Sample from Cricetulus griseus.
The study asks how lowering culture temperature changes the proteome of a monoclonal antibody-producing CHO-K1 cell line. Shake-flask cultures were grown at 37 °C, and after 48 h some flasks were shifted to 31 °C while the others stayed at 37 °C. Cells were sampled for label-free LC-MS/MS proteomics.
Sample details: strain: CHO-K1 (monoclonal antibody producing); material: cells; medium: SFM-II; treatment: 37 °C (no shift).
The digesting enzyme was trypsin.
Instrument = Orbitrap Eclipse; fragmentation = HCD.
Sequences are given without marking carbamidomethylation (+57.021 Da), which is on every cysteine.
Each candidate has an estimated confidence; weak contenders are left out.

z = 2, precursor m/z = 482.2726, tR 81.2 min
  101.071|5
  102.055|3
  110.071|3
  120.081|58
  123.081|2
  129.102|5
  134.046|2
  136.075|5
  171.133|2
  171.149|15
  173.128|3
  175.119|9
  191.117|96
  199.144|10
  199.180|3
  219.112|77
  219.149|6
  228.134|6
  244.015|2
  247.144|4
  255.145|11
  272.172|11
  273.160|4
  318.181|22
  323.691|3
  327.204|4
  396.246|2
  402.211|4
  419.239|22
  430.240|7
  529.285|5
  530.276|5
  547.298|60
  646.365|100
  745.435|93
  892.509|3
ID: AFVVQFPR [secure, 99%]
PTMs: none | Chemical formula: C47H70N12O10 | Calculated monoisotopic mass: 962.5338 Da | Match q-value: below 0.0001 | Stretches of unproven order: none
Assigned peaks:
imm(Q): 101.071
imm(F): 120.081
internal-VV-CO: 171.149
y1: 175.119
a2: 191.117
internal-VV: 199.144
b2: 219.112
internal-FV-CO: 219.149
internal-VQ: 228.134
internal-FV: 247.144
y2-NH3: 255.145
y2: 272.172
b3: 318.181
y5^2: 323.691
internal-VVQ: 327.204
y3-NH3: 402.211
y3: 419.239
y4-H2O: 529.285
y4-NH3: 530.276
y4: 547.298
y5: 646.365
y6: 745.435
y7: 892.509